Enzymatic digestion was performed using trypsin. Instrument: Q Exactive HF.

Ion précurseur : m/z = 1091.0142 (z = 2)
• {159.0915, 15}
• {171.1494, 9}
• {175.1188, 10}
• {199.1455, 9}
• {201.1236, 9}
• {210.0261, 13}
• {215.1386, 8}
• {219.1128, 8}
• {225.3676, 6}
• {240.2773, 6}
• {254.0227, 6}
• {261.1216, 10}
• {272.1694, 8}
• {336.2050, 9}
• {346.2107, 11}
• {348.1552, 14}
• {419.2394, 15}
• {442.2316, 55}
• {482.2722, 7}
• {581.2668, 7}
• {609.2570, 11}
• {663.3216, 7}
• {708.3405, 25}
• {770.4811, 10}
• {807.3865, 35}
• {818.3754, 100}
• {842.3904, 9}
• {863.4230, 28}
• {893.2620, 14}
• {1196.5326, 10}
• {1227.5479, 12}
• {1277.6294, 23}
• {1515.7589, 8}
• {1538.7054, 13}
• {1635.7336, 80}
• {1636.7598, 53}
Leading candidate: VVFAEPPVDIC(cam)YQEDFPR (good)
PTMs: carbamidomethylation on C11
Calculated monoisotopic mass: 2180.0248 Da
Intensity explained: 44%
Bond coverage: 9 of 17
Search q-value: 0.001
Measured neutral mass: 2180.014 Da
Matched peaks:
a2: 171.1494
y1: 175.1188
b2: 199.1455
internal FA: 219.1128
y2: 272.1694
b3: 346.2107
internal FAE: 348.1552
y3: 419.2394
y5: 663.3216
y13++: 818.3754
y9: 1227.5479
y12: 1538.7054
y13: 1635.7336